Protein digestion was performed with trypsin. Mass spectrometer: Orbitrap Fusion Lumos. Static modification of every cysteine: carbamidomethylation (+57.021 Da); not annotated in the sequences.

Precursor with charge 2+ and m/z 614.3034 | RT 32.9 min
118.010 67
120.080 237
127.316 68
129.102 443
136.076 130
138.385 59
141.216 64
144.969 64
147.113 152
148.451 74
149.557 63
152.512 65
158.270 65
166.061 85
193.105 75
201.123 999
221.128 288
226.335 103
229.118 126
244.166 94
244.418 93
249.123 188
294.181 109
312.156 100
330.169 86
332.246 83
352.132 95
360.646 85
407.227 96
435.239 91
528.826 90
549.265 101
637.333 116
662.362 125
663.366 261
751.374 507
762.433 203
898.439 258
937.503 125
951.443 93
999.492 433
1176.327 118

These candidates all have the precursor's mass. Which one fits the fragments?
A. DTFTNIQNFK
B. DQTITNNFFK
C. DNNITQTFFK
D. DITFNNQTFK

D = DITFNNQTFK. b and y ion matches: 2 for A, 2 for B, 2 for C and 8 for D.

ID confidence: 0.99
Peak identities:
120.08 immonium F
129.10 y1-H2O
147.11 y1
201.12 a2
221.13 internal TF-CO
229.12 b2
249.12 internal TF
294.18 y2
312.16 b3-H2O
330.17 b3
637.33 y5
751.37 y6
898.44 y7
999.49 y8